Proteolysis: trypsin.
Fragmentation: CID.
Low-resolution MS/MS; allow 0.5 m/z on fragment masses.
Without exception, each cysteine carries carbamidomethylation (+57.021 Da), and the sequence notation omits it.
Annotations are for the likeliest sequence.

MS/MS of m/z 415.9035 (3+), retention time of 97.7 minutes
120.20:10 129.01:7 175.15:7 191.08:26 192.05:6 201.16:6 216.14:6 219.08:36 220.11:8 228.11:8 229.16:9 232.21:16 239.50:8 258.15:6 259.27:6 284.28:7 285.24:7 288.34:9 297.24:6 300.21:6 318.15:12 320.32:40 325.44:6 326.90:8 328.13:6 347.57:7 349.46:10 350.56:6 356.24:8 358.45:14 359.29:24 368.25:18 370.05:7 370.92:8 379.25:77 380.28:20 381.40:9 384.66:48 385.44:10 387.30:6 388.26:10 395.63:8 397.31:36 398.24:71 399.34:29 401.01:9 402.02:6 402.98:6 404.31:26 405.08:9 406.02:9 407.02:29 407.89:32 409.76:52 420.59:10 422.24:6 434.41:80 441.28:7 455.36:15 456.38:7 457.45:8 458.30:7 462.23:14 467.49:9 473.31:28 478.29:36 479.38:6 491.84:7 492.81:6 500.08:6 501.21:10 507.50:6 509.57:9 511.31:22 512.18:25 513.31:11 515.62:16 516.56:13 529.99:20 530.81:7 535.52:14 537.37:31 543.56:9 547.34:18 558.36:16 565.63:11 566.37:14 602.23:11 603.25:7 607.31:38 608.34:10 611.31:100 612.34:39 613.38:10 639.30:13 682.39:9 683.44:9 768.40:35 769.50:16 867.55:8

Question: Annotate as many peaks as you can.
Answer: 175.15 [y1]; 232.21 [y2]; 379.25 [y3]; 478.29 [y4]; 607.31 [y5]; 368.25 [y6++]; 228.11 [b2]; 511.31 [b5]; 639.30 [b6]; 320.32 [b6++]; 768.40 [b7]; 384.66 [b7++]; 867.55 [b8]; 434.41 [b8++]; 120.20 [immonium F]; 380.28 [y3 13C]; 479.38 [y4 13C]; 608.34 [y5 13C]; 769.50 [b7 13C]

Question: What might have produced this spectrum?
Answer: VQALVQEVFGR
ID confidence: firm, 98%

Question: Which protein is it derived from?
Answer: Stress-70 protein, mitochondrial (CGI_10016162, K1P9D0), residues 411 to 421; it is shared, with other genes numbering 6.